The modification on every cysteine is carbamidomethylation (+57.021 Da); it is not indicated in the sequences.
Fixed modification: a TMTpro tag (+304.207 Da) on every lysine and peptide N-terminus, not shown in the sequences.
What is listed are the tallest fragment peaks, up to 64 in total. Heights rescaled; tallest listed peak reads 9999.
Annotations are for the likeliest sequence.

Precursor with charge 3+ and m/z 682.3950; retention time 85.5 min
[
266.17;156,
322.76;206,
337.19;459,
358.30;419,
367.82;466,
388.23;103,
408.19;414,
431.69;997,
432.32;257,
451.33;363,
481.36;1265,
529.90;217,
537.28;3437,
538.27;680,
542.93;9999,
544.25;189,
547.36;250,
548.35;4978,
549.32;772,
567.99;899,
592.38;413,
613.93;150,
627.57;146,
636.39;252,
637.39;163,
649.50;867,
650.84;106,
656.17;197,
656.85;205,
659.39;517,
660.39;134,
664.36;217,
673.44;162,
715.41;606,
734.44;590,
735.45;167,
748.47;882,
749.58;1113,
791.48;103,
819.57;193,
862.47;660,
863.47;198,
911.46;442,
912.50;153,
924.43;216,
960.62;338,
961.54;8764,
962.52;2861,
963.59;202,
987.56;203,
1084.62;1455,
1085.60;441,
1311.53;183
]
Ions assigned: 451.33 y1 +K; 548.35 y2 +P; 748.47 y4 +AE; 987.56 y7 +PAA; 1084.62 y8 +P; 542.93 y8^2+; 592.38 y9^2+ +V; 715.41 b5; 862.47 b6 +F; 431.69 b6^2+; 961.54 b7 +V; 481.36 b7^2+; 529.90 b8^2+ +P; 649.50 b11^2+ +PAA; 749.58 b13^2+ +AE; 659.39 y3-18; 656.85 y10-18^2+; 549.32 y2 isotope; 660.39 y3-18 isotope; 863.47 b6 isotope; 962.52 b7 isotope; 1085.60 y8 isotope
Call: GPNAAFVPPAAAEPK
Est. probability: 0.99
Modifications: only the fixed ones; Mass error: +1.4 ppm; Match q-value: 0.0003; From protein: Proto-oncogene tyrosine-protein kinase Src (Src, Q9WUD9); Species: Rattus norvegicus; Observed mass: 2044.163 Da

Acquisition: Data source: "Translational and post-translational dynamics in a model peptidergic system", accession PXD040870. The analysed material came from Rattus norvegicus. The sample: strain: Sprague Dawley; material: supraoptic nucleus (neuronal cell bodies); group: treatments mixed within TMT plex: control and 48 h water deprivation; fraction: 12. Proteins were digested with trypsin. Spectra were acquired by CID fragmentation; the instrument was Orbitrap Fusion Lumos. Fragments were measured at unit resolution, so match them within 0.5 m/z.